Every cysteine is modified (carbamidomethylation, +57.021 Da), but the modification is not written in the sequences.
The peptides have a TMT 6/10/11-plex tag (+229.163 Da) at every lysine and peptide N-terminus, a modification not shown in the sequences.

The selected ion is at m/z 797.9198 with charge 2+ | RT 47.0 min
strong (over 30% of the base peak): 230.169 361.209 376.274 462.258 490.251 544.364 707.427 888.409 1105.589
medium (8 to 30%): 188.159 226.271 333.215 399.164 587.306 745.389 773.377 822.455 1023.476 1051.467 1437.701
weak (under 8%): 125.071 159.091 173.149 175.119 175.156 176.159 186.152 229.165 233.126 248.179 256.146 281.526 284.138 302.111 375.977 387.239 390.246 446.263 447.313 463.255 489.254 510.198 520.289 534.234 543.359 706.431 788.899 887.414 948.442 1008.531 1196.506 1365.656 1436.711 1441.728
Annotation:
imm W 159.091
tag ion 230.169
internal-PW-CO 256.146
internal-PW 284.138
internal-WD 302.111
a1 333.215
b1 361.209
y1 376.274
internal-PWD 399.164
y2 447.313
a2 462.258
b2 490.251
y3 544.364
b3 587.306
y4 707.427
a4 745.389
b4 773.377
y5 822.455
b5 888.409
y6 1008.531
a6 1023.476
b6 1051.467
y7 1105.589
ID: MEPWDYPAK (prob. 0.99)
Chemical formula: C69[13C]8H113N13[15N]2O19S
Precursor error: -1.0 ppm
Cleavages seen: 8 of 8
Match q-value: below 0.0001
Protein: Small ribosomal subunit protein mS34 (MRPS34, P82930)
Location: 198-206
Organism: Homo sapiens
Residues whose order the peaks leave open: none

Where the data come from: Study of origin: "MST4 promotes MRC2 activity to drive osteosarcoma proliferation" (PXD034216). Material from Homo sapiens was analysed. Recorded for this sample: strain: SaOS-2; material: osteosarcoma cells; tmt mix: MST4 overexpression and empty vector control, three replicates each. Enzyme: trypsin. Measured on Orbitrap Fusion (HCD).